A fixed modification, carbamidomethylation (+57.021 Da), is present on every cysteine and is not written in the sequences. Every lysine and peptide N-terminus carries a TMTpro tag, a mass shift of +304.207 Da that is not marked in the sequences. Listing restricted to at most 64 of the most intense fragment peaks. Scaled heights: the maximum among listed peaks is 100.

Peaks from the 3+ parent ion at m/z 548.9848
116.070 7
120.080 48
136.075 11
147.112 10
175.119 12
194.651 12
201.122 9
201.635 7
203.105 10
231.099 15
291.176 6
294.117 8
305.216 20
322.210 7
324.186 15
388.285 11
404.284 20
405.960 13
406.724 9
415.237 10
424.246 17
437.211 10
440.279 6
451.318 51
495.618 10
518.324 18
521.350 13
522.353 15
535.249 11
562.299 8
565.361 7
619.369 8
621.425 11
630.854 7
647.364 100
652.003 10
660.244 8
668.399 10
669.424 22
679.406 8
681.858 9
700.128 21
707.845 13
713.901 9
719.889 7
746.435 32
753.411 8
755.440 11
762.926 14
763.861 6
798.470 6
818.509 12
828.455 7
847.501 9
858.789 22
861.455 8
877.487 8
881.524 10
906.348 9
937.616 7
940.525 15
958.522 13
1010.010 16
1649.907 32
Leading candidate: VNEVTEFAK, almost certain
PTMs: only the fixed ones
Chemical formula: C62[13C]14H123N13[15N]4O22
Mass error: -3.3 ppm
Share of listed intensity explained: 40%
Cleavages seen: 8 of 8
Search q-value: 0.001
Protein: Albumin (ALB, P02768)
Protein positions: 67-75
Organism: Homo sapiens
Order not shown by the fragments: none
Peak identities:
- 647.364: b3
- 451.318: y1
- 120.080: Imm-F
- 746.435: b4
- 669.424: y3
- 404.284: b1
- 305.216: whole tag
- 518.324: b2
- 522.353: y2
- 958.522: b6-H2O
- 847.501: b5
- 619.369: a3
- 798.470: y4

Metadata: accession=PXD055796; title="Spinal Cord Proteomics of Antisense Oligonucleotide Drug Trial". Organism of origin: Homo sapiens. Conditions of this sample: run type: fraction series; material: spinal cord tissue; extract: high-pH reversed-phase peptide fraction; fraction: 87. Proteolytic enzyme: trypsin. Fragmentation was carried out by HCD, with Orbitrap Astral as the instrument.